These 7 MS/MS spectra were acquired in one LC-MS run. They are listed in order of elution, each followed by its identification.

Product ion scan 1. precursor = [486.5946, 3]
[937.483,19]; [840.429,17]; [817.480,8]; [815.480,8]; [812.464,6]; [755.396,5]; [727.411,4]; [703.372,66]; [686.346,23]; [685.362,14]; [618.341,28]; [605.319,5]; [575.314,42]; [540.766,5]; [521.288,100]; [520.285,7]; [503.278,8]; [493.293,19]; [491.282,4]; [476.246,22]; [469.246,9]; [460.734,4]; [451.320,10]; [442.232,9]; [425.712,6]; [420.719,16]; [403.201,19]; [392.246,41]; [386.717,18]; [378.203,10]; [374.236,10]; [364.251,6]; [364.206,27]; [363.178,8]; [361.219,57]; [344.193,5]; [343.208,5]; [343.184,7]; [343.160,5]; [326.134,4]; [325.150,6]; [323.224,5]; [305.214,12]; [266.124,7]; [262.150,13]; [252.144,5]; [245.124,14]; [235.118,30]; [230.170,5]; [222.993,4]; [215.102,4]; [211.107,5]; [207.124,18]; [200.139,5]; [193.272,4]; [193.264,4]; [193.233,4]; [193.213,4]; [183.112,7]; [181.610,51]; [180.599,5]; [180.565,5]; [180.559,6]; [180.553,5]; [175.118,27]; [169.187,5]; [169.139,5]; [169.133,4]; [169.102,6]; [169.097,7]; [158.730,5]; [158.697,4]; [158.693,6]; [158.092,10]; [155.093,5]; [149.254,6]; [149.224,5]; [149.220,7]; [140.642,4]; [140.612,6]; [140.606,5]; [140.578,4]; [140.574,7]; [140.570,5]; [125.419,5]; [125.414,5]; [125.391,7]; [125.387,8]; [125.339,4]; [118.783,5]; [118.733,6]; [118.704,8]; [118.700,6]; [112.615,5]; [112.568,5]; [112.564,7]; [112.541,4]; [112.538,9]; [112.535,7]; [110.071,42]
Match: (tmtpro)-SEPHQVDVSR 99%
Calculated mass: 1456.7595 Da
Precursor error: +1.7 ppm
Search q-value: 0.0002
Protein: TAF5-like RNA polymerase II p300/CBP-associated factor-associated factor 65 kDa subunit 5L (TAF5L, O75529)
Residues: 304-313
Explained peaks: Imm-H (110.071), y1-NH3 (158.092), y1 (175.118), int PH-CO (207.124), int VD (215.102), int PH (235.118), y2-NH3 (245.124), y2 (262.150), int HQ (266.124), whole tag (305.214), int QVD (343.160), y6-H2O^2 (343.184), y3-H2O (343.208), y3-NH3 (344.193), y3 (361.219), int PHQ (363.178), a1 (364.251), b4^2 (378.203), b1 (392.246), y7^2 (420.719), b5^2 (442.232), y8-NH3^2 (460.734), y8^2 (469.246), y4 (476.246), a2 (493.293), b2-H2O (503.278), b2 (521.288), b7-NH3^2 (540.766), y5 (575.314), b3 (618.341), y6-H2O (685.362), y6-NH3 (686.346), y6 (703.372), b4 (755.396), y7 (840.429), y8 (937.483)

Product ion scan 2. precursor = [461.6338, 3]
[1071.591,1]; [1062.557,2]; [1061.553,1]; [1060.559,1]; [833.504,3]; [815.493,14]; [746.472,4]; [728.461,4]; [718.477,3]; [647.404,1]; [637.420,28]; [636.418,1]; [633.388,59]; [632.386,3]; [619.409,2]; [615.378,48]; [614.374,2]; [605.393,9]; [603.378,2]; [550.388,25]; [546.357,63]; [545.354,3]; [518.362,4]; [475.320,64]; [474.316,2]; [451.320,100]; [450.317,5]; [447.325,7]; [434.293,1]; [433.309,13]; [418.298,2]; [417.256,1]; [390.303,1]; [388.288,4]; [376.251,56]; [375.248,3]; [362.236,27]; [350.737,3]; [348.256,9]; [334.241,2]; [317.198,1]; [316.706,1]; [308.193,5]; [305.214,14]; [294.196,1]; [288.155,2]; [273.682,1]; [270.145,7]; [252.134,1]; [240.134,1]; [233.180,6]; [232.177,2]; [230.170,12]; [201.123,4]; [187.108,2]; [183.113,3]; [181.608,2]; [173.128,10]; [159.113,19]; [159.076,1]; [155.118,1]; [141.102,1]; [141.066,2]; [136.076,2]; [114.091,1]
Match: (tmtpro)-AVASLSVK(tmtpro) 99%
Calculated mass: 1381.8790 Da
Precursor error: +0.4 ppm
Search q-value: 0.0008
Protein: Nucleoprotein TPR (TPR, P12270)
Residues: 450-457
Explained peaks: int AS-H2O (141.066), int AS (159.076), int SV-CO (159.113), int SL-CO (173.128), int SL-H2O (183.113), int SV (187.108), int SL (201.123), int SLS-H2O (270.145), int SLS (288.155), whole tag (305.214), a1 (348.256), b1 (376.251), y1-H2O (433.309), y1-NH3 (434.293), a2 (447.325), y1 (451.320), b2 (475.320), a3 (518.362), b3 (546.357), y2 (550.388), a4 (605.393), b4-H2O (615.378), y3-H2O (619.409), b4 (633.388), y3 (637.420), a5 (718.477), b5-H2O (728.461), b5 (746.472), b6-H2O (815.493), b6 (833.504)

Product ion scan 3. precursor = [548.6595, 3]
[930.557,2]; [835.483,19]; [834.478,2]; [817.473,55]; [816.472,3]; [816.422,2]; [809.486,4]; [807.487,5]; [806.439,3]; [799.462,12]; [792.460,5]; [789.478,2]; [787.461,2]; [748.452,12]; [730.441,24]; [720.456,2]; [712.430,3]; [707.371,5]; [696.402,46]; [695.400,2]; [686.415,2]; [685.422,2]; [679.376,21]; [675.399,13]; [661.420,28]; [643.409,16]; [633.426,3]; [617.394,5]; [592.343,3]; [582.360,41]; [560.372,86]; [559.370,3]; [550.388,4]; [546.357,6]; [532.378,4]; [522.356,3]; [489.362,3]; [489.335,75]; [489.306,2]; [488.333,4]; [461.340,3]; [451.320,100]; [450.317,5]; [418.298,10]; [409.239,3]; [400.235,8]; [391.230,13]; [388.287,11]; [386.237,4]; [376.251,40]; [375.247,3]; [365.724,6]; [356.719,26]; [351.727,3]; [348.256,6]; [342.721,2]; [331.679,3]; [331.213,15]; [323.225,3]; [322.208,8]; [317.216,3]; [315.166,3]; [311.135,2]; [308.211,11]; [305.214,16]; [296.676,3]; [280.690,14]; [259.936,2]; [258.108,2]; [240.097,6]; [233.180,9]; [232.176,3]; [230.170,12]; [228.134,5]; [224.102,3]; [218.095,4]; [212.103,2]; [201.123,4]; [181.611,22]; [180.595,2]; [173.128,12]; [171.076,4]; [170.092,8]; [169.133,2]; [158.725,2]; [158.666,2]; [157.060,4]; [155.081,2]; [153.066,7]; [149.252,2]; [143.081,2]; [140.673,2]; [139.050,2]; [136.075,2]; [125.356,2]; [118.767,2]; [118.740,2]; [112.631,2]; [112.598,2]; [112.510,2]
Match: (tmtpro)-ALATSSINMK(tmtpro) 99%
Calculated mass: 1642.9573 Da
Precursor error: -0.4 ppm
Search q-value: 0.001
Protein: EH domain-binding protein 1 (EHBP1, Q8NDI1)
Residues: 113-122
Explained peaks: int SI-CO (173.128), int SI (201.123), int IN (228.134), whole tag (305.214), int SIN (315.166), a1 (348.256), b1 (376.251), y1 (451.320), a2 (461.340), b2 (489.335), a3 (532.378), b3 (560.372), y2 (582.360), a4 (633.426), b4-H2O (643.409), b4 (661.420), y3-NH3 (679.376), y3 (696.402), a5 (720.456), b5-H2O (730.441), b5 (748.452), y4-NH3 (792.460), a6 (807.487), y4 (809.486), b6-H2O (817.473), b6 (835.483), b7-H2O (930.557)

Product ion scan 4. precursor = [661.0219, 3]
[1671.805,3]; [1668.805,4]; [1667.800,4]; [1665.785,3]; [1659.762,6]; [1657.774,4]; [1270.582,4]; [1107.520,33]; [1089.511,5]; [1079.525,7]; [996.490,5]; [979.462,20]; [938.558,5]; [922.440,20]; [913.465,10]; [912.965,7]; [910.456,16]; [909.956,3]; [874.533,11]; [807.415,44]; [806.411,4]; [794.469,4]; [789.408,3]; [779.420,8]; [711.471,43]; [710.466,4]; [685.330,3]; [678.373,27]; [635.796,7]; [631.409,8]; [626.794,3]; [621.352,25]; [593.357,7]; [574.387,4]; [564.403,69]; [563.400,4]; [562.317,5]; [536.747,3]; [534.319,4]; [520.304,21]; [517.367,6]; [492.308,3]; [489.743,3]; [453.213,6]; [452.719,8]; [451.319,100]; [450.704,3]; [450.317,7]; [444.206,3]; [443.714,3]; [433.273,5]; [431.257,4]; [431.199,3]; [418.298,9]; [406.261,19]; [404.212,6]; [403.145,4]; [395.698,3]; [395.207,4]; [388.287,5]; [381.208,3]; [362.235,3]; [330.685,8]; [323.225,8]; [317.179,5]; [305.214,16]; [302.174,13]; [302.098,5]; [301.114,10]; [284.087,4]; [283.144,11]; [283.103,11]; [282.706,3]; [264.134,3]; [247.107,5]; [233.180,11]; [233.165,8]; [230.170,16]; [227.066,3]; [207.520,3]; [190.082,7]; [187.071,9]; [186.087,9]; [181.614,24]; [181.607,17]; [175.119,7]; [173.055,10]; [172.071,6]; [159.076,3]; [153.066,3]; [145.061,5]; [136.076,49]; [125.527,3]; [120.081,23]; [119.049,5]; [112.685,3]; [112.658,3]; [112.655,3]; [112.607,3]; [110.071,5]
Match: (tmtpro)-TNTGEDGQYFLK(tmtpro) 99%
Calculated mass: 1980.0450 Da
Precursor error: -0.5 ppm
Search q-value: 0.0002
Protein: RNA-binding protein Nova-1 (NOVA1, P51513)
Residues: 42-53
Explained peaks: Imm-F (120.081), Imm-Y (136.076), int DG-CO (145.061), int TG (159.076), int DG (173.055), int GQ (186.087), int GE (187.071), y2^2 (282.706), int GED-H2O (284.087), int DGQ (301.114), int GED (302.098), whole tag (305.214), int TGED (403.145), b1 (406.261), y1 (451.319), a2 (492.308), b2 (520.304), y2 (564.403), a3 (593.357), b3 (621.352), b4 (678.373), y3 (711.471), a5 (779.420), b5-H2O (789.408), b5 (807.415), y4 (874.533), b6 (922.440), b7 (979.462), a8 (1079.525), b8-H2O (1089.511), b8 (1107.520), b9 (1270.582)

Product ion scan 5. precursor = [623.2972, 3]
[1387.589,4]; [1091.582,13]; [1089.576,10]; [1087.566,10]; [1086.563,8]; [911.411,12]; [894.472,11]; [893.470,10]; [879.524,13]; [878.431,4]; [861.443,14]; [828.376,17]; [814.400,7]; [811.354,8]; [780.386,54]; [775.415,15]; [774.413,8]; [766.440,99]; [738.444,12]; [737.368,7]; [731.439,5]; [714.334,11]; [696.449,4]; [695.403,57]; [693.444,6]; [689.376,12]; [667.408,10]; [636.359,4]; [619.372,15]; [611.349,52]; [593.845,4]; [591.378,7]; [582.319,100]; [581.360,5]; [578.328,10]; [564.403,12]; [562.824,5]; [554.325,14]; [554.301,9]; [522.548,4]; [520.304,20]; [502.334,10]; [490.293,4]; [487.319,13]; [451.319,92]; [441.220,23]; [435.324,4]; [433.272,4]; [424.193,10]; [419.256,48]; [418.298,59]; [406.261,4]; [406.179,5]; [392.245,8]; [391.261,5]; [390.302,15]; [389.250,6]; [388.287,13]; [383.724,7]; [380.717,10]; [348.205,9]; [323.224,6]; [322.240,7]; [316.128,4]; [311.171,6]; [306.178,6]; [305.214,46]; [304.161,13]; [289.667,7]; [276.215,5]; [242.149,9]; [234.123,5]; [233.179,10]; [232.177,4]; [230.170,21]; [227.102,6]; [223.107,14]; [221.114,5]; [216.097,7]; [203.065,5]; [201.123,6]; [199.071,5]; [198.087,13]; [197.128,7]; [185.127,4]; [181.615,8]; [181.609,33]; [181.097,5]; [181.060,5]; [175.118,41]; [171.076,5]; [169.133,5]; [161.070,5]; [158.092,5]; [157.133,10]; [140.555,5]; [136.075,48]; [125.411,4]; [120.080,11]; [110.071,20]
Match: (tmtpro)-LC(cam)SDLM(ox)NC(cam)LHER 99%
Calculated mass: 1866.8711 Da
Precursor error: -0.7 ppm
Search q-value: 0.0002
Protein: Protein kinase C and casein kinase substrate in neurons protein 2 (PACSIN2, Q9UNF0)
Residues: 37-48
Explained peaks: Imm-H (110.071), y1-NH3 (158.092), y1 (175.118), y3^2 (221.114), y2 (304.161), whole tag (305.214), a1 (390.302), y6-NH3^2 (406.179), b1 (418.298), y3-NH3 (424.193), y3 (441.220), y4 (554.301), b2 (578.328), y5 (714.334), b4 (780.386), y6-NH3 (811.354), y6 (828.376), b5 (893.470), b5 M+1 (894.472), y7-CH4SO (911.411)
Further peaks fit a co-eluting peptide: (tmtpro)-NYLALQSYC(cam)K(tmtpro)/3 at m/z 623.35, with y1 (451.319), b2 (582.319), y2 (611.349), b3 (695.403), b4 (766.440), y3 (774.413), y4 (861.443), b5 (879.524)

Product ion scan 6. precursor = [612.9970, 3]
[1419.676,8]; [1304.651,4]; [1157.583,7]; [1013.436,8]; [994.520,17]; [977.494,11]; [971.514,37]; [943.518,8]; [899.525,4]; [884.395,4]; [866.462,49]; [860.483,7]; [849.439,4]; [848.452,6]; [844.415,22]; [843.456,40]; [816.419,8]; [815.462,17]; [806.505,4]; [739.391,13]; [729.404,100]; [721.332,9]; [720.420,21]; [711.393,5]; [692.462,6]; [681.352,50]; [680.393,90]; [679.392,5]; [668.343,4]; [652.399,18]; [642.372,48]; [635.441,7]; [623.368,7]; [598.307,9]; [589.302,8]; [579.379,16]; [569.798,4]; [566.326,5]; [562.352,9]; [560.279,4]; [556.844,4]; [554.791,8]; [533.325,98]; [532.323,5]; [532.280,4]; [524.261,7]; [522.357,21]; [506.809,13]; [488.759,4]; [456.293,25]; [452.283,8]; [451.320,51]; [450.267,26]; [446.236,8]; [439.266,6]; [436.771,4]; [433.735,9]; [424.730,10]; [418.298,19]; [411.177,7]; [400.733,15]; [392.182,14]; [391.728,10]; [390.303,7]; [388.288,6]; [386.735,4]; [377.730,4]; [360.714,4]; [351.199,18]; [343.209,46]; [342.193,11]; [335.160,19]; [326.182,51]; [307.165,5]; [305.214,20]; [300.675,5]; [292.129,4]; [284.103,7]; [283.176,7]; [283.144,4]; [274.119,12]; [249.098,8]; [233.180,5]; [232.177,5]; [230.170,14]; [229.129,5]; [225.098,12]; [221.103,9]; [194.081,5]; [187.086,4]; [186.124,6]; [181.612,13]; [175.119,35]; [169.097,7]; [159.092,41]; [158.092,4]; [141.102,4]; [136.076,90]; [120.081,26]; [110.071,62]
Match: (tmtpro)-LDFYQHSWLPAR 99%
Calculated mass: 1835.9643 Da
Precursor error: +2.6 ppm
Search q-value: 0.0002
Protein: MYG1 exonuclease (MYG1, Q9HB07)
Residues: 232-243
Explained peaks: Imm-H (110.071), Imm-F (120.081), Imm-Y (136.076), int PA-CO (141.102), y1-NH3 (158.092), Imm-W (159.092), int PA (169.097), y1 (175.119), int HS (225.098), y2-NH3 (229.129), int SW (274.119), int YQ (292.129), whole tag (305.214), y3-NH3 (326.182), y3 (343.209), a1 (390.303), int HSW (411.177), b1 (418.298), y7-H2O^2 (424.730), y7^2 (433.735), y4-NH3 (439.266), y4 (456.293), y8-H2O^2 (488.759), int HSWL (524.261), b2 (533.325), b6^2 (554.791), b7-H2O^2 (589.302), b7^2 (598.307), y5 (642.372), a3 (652.399), b3 (680.393), y6-H2O (711.393), y6 (729.404), a4 (815.462), b4 (843.456), y7-H2O (848.452), y7-NH3 (849.439), y7 (866.462), a5 (943.518), b5 (971.514), y8-NH3 (977.494), y8 (994.520), y9 (1157.583), y10 (1304.651), y11 (1419.676)

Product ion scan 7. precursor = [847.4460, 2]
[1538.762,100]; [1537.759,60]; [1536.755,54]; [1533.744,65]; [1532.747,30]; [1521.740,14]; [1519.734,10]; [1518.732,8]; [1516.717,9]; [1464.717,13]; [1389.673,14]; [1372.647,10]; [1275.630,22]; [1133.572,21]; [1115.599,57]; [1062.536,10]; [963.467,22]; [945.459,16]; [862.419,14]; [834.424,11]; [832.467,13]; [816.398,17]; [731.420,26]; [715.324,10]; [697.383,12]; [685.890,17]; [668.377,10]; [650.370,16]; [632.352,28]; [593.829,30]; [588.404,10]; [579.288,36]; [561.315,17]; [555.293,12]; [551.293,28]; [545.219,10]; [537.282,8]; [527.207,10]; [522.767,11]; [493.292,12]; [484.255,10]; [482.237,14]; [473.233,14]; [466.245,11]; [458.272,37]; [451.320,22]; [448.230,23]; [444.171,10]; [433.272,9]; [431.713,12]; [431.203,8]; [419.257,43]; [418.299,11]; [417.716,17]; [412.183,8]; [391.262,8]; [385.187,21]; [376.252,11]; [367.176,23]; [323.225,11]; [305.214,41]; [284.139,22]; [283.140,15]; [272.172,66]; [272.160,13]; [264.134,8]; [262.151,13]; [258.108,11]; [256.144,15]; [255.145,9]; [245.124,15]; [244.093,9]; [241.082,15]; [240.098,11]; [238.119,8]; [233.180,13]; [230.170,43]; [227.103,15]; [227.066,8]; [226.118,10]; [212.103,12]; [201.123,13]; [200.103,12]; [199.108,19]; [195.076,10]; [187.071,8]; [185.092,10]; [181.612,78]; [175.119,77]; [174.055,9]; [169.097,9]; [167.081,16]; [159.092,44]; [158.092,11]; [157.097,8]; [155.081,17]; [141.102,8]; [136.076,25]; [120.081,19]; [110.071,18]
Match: (tmtpro)-NC(cam)PWTVALWSR 99%
Calculated mass: 1692.8731 Da
Precursor error: +2.6 ppm
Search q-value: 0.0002
Protein: Spliceosome associated factor 3, U4/U6 recycling protein (SART3, Q15020)
Residues: 374-384
Explained peaks: y1-NH3 (158.092), Imm-W (159.092), y1 (175.119), y2-NH3 (245.124), y2 (262.151), int TVA (272.160), whole tag (305.214), int PWT-H2O (367.176), int PWT (385.187), a1 (391.262), b1 (419.257), y3-NH3 (431.203), int C(cam)PW (444.171), y3 (448.230), int PWTV (484.255), int C(cam)PWT (545.219), a2 (551.293), int PWTVA (555.293), y4 (561.315), b2 (579.288), y5 (632.352), int PWTVAL (668.377), y6 (731.420), y7 (832.467), a4 (834.424), b4 (862.419), b5-H2O (945.459), b5 (963.467), b6 (1062.536), y9 (1115.599), b7 (1133.572), y10 (1275.630)

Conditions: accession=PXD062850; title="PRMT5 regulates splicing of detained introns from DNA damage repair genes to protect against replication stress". The material is from Homo sapiens. Conditions of this sample: material: Merkel cell carcinoma cells. enzyme=trypsin. Fragmentation was carried out by HCD, with Orbitrap Eclipse as the instrument.